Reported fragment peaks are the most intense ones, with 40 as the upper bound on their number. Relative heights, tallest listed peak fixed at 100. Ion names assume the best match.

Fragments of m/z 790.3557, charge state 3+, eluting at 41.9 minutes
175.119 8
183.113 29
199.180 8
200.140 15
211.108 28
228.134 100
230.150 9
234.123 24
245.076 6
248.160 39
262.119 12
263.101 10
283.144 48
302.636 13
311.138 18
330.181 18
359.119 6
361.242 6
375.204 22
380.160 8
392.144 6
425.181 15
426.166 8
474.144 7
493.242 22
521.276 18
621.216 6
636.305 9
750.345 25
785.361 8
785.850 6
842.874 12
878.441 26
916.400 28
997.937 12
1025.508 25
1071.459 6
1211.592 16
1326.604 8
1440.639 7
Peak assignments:
- y2 +TK, 248.160
- y3 +I, 361.242
- y4 +C[Carbamidomethyl], 521.276
- y5 +D, 636.305
- y6 +N, 750.345
- y7 +K, 878.441
- y8 +F, 1025.508
- y9 +W, 1211.592
- y10 +D, 1326.604
- y11 +N, 1440.639
- y12(2+) +E, 785.361
- y13(2+) +D, 842.874
- y14(2+) +F, 916.400
- y15(2+) +Y, 997.937
- y16(2+) +F, 1071.459
- b2 +IN, 228.134
- b3 +F, 375.204
- y2-H2O, 230.150
- b2-NH3, 211.108
- a2, 200.140
- int. NF-CO, 234.123
- int. DE, 245.076
- int. NF, 262.119
- int. FD, 263.101
- int. FY-CO, 283.144
- int. FY, 311.138
- int. DEN, 359.119
- int. FDE, 392.144
- int. NFY, 425.181
- int. YFD, 426.166
- int. DEND, 474.144
Assignment: INFYFDENDWFKNDC[Carbamidomethyl]ITK, high, 99%
Formula: C109H149N25O33S | Theoretical neutral mass: 2368.0470 Da | Bond coverage: 15 of 17 | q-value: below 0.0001 | Protein: Phosphatase 2a inhibitor i2pp2a (EmuJ_000465500, A0A068XZ08) | Protein positions: 157-174 | Protein's organism: Echinococcus multilocularis | Precursor neutral mass: 2368.045 Da | Stretches of unproven order: I1-N2, T17-K18

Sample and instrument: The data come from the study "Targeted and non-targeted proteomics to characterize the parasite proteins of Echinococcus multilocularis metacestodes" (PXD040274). The material is from Echinococcus multilocularis. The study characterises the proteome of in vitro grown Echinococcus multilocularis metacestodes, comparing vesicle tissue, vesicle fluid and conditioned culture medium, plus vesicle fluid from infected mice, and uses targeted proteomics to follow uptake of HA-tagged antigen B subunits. Sample conditions: material: metacestode vesicle tissue; method: nanoLC C18, Q Exactive, data-dependent label-free. Proteins were digested with trypsin. Ion dissociation was performed by HCD.